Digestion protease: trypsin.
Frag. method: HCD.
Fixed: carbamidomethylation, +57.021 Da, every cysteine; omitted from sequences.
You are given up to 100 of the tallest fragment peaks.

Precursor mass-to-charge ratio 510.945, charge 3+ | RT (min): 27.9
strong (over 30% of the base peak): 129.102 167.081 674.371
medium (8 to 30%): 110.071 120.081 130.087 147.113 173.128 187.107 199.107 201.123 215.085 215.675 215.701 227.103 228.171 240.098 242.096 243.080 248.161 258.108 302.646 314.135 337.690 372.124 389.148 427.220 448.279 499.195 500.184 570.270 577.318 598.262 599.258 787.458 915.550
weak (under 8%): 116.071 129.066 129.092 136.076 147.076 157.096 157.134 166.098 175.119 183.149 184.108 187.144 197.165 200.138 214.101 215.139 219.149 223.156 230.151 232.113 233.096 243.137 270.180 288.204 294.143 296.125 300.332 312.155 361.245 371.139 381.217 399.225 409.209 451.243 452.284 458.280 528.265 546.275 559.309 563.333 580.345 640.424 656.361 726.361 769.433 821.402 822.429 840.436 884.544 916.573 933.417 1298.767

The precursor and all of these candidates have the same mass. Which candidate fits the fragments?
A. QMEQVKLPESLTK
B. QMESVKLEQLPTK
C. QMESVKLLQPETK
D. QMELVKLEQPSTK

Option A: QMEQVKLPESLTK.

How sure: firm, 99%
Interpreted peaks: y1 at 147.113, y2 at 248.161, y3 at 361.245, y4 at 448.279, y5 at 577.318, y6 at 674.371, y6(2+) at 337.690, y7 at 787.458, y8 at 915.550, y8(2+) at 458.280, b3 at 389.148, y1-H2O at 129.102, y1-NH3 at 130.087, y2-H2O at 230.151, y2-NH3(2+) at 116.071, y5-H2O at 559.309, y6-H2O at 656.361, y10-NH3(2+) at 563.333, b2-H2O at 242.096, b2-NH3 at 243.080, b3-H2O at 371.139, b3-NH3 at 372.124, b4-H2O at 499.195, b4-NH3 at 500.184, b5-H2O at 598.262, b6-H2O at 726.361, b7-NH3 at 840.436, a2 at 232.113, int(SL-CO) at 173.128, int(LT-CO) at 187.144, int(PE-CO) at 199.107, int(SL) at 201.123, int(LT) at 215.139, int(PE) at 227.103, int(VK) at 228.171, int(EQ-H2O) at 240.098, int(EQ) at 258.108, int(PES-H2O) at 296.125, int(PES) at 314.135, int(LPES) at 427.220, int(PESLT) at 528.265